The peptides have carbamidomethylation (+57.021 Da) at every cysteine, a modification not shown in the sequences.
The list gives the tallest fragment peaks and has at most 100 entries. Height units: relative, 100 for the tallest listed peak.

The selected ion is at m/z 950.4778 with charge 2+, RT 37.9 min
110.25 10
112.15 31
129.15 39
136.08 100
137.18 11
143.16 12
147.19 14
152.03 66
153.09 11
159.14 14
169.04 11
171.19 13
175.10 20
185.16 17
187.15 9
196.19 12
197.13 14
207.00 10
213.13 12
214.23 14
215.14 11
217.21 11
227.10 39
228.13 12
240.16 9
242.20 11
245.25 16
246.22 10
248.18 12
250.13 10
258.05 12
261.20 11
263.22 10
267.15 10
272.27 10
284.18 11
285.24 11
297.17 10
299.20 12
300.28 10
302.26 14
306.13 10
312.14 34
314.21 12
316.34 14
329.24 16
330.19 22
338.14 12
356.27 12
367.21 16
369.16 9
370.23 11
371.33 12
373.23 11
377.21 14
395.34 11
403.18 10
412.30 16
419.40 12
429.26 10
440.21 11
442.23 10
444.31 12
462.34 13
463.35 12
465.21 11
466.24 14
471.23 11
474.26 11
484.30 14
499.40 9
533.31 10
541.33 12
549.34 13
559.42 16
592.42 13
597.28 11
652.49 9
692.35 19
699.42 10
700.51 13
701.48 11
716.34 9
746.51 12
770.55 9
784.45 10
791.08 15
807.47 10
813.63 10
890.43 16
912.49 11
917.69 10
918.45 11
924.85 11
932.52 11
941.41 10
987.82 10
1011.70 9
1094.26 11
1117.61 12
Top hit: TSNHHDVVLNWLKEHA (fairly confident)
PTMs: none; Bond coverage: 8 of 15; Protein: Putative peroxiredoxin bcp (bcp, P0AE54); Taxon: Escherichia coli; Precursor neutral mass: 1898.941 Da; Order not fixed by the main ion series: T1-H4, H5-D6, L9-N10, H15-A16
Identified fragments:
| m/z | ion |
|---|---|
| 159.14 | immonium W |
| 171.19 | b2-H2O |
| 227.10 | y2 |
| 338.14 | y3-H2O |
| 356.27 | y3 |
| 440.21 | b4 |
| 466.24 | y4-H2O |
| 484.30 | y4 |
| 597.28 | y5 |
| 692.35 | b6 |
| 890.43 | b8 |
| 941.41 | parent-H2O++ |
| 1117.61 | b10 |

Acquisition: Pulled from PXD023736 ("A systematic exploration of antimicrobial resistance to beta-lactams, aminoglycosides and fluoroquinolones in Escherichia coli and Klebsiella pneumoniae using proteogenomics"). The sample is from Escherichia coli. Recorded for this sample: material: cell pellet; medium: Mueller-Hinton II broth; time: overnight culture. The proteins underwent trypsin digestion. Instrument used: Orbitrap Fusion Lumos. Fragmentation used: HCD. Expect fragment mass errors of up to 0.5 m/z.